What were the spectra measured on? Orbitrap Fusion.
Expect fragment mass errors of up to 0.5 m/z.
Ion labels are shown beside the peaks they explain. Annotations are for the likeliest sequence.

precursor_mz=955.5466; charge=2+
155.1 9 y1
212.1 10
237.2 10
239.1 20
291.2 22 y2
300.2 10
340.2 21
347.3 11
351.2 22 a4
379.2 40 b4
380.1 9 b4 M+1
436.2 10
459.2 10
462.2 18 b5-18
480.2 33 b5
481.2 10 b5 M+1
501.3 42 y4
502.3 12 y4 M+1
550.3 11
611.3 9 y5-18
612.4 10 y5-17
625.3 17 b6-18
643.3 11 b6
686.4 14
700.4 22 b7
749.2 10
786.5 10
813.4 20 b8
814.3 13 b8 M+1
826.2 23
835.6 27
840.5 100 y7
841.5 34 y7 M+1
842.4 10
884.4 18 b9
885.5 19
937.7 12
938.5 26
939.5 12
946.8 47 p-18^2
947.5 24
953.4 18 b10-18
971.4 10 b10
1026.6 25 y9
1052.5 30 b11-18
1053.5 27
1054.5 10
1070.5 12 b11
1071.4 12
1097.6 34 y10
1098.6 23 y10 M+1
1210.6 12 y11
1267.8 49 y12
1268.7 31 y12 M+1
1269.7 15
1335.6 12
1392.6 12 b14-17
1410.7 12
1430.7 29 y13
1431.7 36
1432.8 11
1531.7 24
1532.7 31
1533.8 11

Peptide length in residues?
Its length is 18 residues.

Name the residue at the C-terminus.
The residue is lysine (K).

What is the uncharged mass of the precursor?
The neutral mass is 1909.079 Da, from (m/z − 1.00728) × 2.

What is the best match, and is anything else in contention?
AAVHTYGIASVPNQPLK[Label:13C(6)15N(2)]K[Label:13C(6)15N(2)]
Estimated probability: 99%
Lower-ranked matches: none in contention

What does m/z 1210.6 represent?
Ion: y11. m/z: 1210.6. Corresponds to the last 11 residues (IASVPNQPLKK), charge 1+.